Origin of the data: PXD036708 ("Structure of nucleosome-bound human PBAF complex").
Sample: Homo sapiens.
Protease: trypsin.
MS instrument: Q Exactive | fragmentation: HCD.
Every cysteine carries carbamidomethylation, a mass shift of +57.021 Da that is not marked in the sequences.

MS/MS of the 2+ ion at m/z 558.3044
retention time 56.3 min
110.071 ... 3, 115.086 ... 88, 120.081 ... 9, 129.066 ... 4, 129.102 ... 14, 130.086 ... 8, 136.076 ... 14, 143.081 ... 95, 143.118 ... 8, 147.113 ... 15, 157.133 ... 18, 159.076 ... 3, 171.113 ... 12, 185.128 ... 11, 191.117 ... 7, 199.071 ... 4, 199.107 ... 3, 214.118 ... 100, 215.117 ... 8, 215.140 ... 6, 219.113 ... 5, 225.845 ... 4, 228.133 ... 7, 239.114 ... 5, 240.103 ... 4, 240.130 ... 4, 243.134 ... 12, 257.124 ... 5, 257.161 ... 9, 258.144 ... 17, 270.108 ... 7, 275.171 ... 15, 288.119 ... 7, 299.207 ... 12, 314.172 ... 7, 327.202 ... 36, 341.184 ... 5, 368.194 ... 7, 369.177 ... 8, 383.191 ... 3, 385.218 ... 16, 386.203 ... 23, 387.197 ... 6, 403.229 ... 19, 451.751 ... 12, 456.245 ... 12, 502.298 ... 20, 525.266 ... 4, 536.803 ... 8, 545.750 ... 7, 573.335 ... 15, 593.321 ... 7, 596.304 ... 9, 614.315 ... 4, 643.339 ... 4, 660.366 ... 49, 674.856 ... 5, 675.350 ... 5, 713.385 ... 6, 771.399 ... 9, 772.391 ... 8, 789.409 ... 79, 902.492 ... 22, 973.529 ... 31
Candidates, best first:
- [+43.0058]-VAIESAVQQK: 90%
Formula: C47H82N14O17 | Calculated monoisotopic mass: 1114.5982 Da | Error: -3.6 ppm | Intensity explained: 85% | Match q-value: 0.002 | Source protein: AT-rich interactive domain-containing protein 2 (ARID2, Q68CP9) | Location: 1568-1577 | Species: Homo sapiens
Ion assignments:
110.071 ... 3 "unknown", 115.086 ... 88 "a1", 120.081 ... 9 "unknown", 129.066 ... 4 "unknown", 129.102 ... 14 "y1-H2O", 130.086 ... 8 "y1-NH3", 136.076 ... 14 "unknown", 143.081 ... 95 "b1", 143.118 ... 8 "internal AV-CO", 147.113 ... 15 "y1", 157.133 ... 18 "internal AI-CO", 159.076 ... 3 "internal SA", 171.113 ... 12 "internal AV", 185.128 ... 11 "internal AI", 191.117 ... 7 "unknown", 199.071 ... 4 "unknown", 199.107 ... 3 "unknown", 214.118 ... 100 "b2", 215.117 ... 8 "unknown", 215.140 ... 6 "internal IE-CO", 219.113 ... 5 "unknown", 225.845 ... 4 "unknown", 228.133 ... 7 "internal VQ", 239.114 ... 5 "unknown", 240.103 ... 4 "unknown", 240.130 ... 4 "unknown", 243.134 ... 12 "internal IE", 257.124 ... 5 "internal QQ", 257.161 ... 9 "y2-H2O", 258.144 ... 17 "y2-NH3", 270.108 ... 7 "internal ESA-H2O", 275.171 ... 15 "y2", 288.119 ... 7 "internal ESA", 299.207 ... 12 "a3", 314.172 ... 7 "internal AIE", 327.202 ... 36 "b3", 341.184 ... 5 "unknown", 368.194 ... 7 "unknown", 369.177 ... 8 "unknown", 383.191 ... 3 "unknown", 385.218 ... 16 "y3-H2O", 386.203 ... 23 "y3-NH3", 387.197 ... 6 "unknown", 403.229 ... 19 "y3", 451.751 ... 12 "y8^2+", 456.245 ... 12 "b4", 502.298 ... 20 "y4", 525.266 ... 4 "b5-H2O", 536.803 ... 8 "unknown", 545.750 ... 7 "unknown", 573.335 ... 15 "y5", 593.321 ... 7 "unknown", 596.304 ... 9 "b6-H2O", 614.315 ... 4 "b6", 643.339 ... 4 "y6-NH3", 660.366 ... 49 "y6", 674.856 ... 5 "unknown", 675.350 ... 5 "unknown", 713.385 ... 6 "b7", 771.399 ... 9 "y7-H2O", 772.391 ... 8 "unknown", 789.409 ... 79 "y7", 902.492 ... 22 "y8", 973.529 ... 31 "y9"